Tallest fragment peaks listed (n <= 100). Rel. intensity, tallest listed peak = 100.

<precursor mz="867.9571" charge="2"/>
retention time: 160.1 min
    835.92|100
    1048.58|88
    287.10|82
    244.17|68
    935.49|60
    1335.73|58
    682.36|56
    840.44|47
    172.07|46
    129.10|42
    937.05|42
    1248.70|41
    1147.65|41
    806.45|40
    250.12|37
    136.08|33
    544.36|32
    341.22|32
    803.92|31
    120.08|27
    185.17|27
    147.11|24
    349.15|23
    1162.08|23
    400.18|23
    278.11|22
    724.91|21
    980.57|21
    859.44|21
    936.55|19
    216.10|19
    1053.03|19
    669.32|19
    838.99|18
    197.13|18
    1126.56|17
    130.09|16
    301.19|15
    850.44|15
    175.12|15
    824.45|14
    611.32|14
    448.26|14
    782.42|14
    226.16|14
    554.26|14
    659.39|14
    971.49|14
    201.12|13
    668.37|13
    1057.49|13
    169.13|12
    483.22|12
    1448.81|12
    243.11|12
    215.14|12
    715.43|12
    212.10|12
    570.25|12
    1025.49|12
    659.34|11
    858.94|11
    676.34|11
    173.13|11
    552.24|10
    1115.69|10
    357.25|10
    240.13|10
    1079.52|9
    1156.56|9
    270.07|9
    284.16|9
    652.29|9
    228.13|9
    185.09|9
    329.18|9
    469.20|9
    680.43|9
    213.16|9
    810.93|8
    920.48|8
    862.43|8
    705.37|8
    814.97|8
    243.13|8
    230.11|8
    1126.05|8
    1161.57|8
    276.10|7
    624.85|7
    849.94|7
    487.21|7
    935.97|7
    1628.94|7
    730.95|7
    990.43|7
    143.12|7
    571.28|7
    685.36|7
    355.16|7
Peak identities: 147.11 y1, 544.36 y4, 659.39 y5, 806.45 y6, 935.49 y7, 1048.58 y8, 1147.65 y9, 1248.70 y10, 624.85 y10^2, 1335.73 y11, 668.37 y11^2, 1448.81 y12, 724.91 y12^2, 782.42 y13^2, 810.93 y14^2, 172.07 b2, 287.10 b3, 400.18 b4, 487.21 b5, 129.10 y1-H2O, 130.09 y1-NH3, 270.07 b3-NH3, 469.20 b5-H2O, 570.25 b6-H2O, 669.32 b7-H2O, 858.94 p-H2O^2, 859.44 p-NH3^2, 120.08 imm(F)
Shortlist:
1. NGDLSTVLEFDQLRK, 99%
Mods: none
Calculated monoisotopic mass: 1733.8948 Da
Precursor error: +2.8 ppm
Matched intensity: 40%
Cleavages seen: 12 of 14
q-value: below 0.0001
Source protein: phosphoinositide 5-phosphatase (Synj, Q5U0V7)
Protein's organism: Drosophila melanogaster

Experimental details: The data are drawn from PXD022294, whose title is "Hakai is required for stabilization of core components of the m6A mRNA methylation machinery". Sample from Drosophila melanogaster. Protease for the digest: trypsin. Instrument: Q Exactive Plus; fragmentation: HCD.